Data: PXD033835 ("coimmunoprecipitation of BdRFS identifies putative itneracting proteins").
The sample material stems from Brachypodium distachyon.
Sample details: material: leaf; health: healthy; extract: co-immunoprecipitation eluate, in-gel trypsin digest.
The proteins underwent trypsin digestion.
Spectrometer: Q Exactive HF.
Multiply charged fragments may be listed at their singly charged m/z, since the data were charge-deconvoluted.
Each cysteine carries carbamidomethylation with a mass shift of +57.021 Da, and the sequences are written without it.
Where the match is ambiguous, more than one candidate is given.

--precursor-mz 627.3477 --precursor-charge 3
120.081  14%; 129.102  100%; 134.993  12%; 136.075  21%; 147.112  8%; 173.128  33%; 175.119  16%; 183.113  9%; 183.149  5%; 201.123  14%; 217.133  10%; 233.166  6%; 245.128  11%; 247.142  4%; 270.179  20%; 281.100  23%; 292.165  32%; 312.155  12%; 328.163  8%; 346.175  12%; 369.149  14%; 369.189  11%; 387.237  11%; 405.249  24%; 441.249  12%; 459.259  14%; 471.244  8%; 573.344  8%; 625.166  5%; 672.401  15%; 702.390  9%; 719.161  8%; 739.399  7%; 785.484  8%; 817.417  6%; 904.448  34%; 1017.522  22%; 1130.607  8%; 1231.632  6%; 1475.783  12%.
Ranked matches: {"YKLPFTLLSDEGNKVR": 0.99}
PTMs: none | Elemental formula: C86H138N22O25 | Calculated monoisotopic mass: 1879.0203 Da | Mass error: +0.5 ppm | Protein's organism: Brachypodium distachyon | Measured neutral mass: 1879.021 Da | Residues whose order the peaks leave open: Y1-K2, P4-T6, G12-V15
Peak annotations: 120.08 = Imm-F, 136.08 = Imm-Y, 175.12 = y1, 292.17 = b2, 328.16 = internal PFT-H2O, 346.18 = internal PFT, 387.24 = b3-H2O, 405.25 = b3, 459.26 = internal LPFT, 573.34 = y5, 702.39 = y6, 817.42 = y7, 904.45 = y8, 1017.52 = y9, 1130.61 = y10, 1475.78 = y13